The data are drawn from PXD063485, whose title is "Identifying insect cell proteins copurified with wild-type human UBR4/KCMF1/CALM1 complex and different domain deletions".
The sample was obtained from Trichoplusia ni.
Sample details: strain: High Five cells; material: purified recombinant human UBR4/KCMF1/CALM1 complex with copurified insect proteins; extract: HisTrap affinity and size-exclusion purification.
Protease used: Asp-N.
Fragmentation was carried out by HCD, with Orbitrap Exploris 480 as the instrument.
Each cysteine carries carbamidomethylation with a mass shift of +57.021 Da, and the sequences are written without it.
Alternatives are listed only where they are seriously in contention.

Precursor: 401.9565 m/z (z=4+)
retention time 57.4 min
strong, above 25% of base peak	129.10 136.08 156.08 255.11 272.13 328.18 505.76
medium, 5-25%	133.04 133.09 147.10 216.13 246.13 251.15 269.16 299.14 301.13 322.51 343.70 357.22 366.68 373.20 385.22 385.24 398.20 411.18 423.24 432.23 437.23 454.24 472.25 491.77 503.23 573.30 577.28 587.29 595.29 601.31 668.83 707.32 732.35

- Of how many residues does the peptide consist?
  Residues: 12.

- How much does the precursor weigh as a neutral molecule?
  Neutral mass = 4 × (m/z − 1.00728) = 1603.797 Da.

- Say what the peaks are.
  133.04 [immonium C(cam)], 136.08 [immonium Y], 156.08 [y1], 216.13 [SK internal], 251.15 [y2-H2O], 255.11 [b2-NH3], 269.16 [y2], 272.13 [b2], 301.13 [HY internal], 357.22 [a3], 366.68 [y5++], 373.20 [y11++++], 385.22 [b3], 411.18 [CLH internal], 432.23 [y3], 437.23 [b7++], 454.24 [b4-H2O], 472.25 [b4], 503.23 [y7++], 505.76 [b8++], 577.28 [y4-H2O], 587.29 [b9++], 595.29 [y4], 668.83 [b10++], 732.35 [y5]

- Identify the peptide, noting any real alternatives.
  DRLSKCLHYYIH
Confidence: 99%
Not ruled out: n/a